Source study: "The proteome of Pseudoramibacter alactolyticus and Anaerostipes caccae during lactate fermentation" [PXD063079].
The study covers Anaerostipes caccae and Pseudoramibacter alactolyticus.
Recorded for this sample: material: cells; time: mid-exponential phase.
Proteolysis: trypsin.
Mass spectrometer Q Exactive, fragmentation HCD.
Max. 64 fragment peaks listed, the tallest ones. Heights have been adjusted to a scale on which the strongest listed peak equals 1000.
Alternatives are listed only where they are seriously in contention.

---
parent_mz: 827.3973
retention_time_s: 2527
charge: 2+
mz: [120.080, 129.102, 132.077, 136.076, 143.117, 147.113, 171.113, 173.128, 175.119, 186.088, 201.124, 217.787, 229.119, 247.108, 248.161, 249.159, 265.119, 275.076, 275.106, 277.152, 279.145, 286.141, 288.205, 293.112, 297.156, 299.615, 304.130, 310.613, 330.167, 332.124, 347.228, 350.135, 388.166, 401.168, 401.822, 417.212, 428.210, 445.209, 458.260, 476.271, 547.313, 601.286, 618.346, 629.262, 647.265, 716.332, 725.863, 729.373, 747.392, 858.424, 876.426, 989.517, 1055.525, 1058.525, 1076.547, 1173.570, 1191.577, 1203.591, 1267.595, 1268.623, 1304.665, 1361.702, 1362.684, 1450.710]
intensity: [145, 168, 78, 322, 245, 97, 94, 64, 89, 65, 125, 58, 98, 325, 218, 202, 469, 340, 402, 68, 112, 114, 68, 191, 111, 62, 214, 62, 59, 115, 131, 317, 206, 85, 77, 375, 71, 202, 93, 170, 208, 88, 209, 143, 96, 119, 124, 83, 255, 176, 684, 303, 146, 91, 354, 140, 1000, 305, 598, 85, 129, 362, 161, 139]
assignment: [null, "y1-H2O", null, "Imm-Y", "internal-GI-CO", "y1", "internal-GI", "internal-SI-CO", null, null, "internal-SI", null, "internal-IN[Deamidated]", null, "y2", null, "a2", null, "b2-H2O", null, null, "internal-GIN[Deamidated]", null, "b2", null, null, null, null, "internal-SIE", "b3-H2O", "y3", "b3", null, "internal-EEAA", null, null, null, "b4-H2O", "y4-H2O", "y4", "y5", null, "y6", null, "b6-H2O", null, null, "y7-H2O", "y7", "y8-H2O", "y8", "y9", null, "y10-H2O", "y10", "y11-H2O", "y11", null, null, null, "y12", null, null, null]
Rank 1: EYGIN[Deamidated]SIEEAAEVTK
ID confidence: confident
Could also be: nothing close
Mods: deamidation on N5
Precursor mass error: +1.2 ppm
Intensity explained: 60%
Cleavages seen: 13 of 14
Protein's organism: Anaerostipes caccae
Measured neutral mass: 1652.780 Da
Residues the ladder does not order: E1-Y2